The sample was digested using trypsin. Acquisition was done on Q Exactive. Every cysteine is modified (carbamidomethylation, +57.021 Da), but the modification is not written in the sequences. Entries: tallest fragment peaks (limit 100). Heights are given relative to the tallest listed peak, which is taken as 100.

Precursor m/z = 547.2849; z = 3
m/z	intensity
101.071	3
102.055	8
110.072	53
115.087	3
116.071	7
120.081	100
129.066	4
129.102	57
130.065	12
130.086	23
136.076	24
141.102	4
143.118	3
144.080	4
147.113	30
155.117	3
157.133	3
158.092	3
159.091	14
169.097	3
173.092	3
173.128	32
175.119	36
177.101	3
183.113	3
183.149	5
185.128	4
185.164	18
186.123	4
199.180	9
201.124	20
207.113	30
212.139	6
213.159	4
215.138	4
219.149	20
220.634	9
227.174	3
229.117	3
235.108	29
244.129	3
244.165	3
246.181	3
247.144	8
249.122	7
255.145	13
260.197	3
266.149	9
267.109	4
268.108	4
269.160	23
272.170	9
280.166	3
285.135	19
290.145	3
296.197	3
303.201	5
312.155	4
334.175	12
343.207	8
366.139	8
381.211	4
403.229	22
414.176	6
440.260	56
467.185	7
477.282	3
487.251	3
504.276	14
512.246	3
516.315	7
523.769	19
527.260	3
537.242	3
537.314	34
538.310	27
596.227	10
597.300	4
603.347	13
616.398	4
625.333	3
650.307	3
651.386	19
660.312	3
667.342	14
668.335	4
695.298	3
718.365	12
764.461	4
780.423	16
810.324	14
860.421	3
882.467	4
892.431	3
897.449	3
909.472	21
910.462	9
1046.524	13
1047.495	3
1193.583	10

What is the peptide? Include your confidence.
ISFVFHELYSNGVK, probability 99%

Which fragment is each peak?
m/z 147.113: y1
m/z 246.181: y2
m/z 303.201: y3
m/z 504.276: y5
m/z 667.342: y6
m/z 334.175: y6++
m/z 780.423: y7
m/z 909.472: y8
m/z 1046.524: y9
m/z 523.769: y9++
m/z 1193.583: y10
m/z 597.300: y10++
m/z 201.124: b2
m/z 860.421: b7
m/z 487.251: b8++
m/z 129.102: y1-H2O
m/z 130.086: y1-NH3
m/z 244.129: y5-NH3++
m/z 650.307: y6-NH3
m/z 892.431: y8-NH3
m/z 183.113: b2-H2O
m/z 660.312: b11-H2O++
m/z 173.128: a2
m/z 414.176: FHE internal
m/z 527.260: FHEL internal
m/z 102.055: E immonium
m/z 110.072: H immonium
m/z 120.081: F immonium
m/z 136.076: Y immonium

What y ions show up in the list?
y1, y2, y3, y5, y6, y7, y8, y9 and y10.

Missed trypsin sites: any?
No missed sites.

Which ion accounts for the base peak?
mz=120.081; ion=F immonium; description=the immonium ion of phenylalanine

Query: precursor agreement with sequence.
The computed m/z is 547.2875; the error is therefore -4.7 ppm.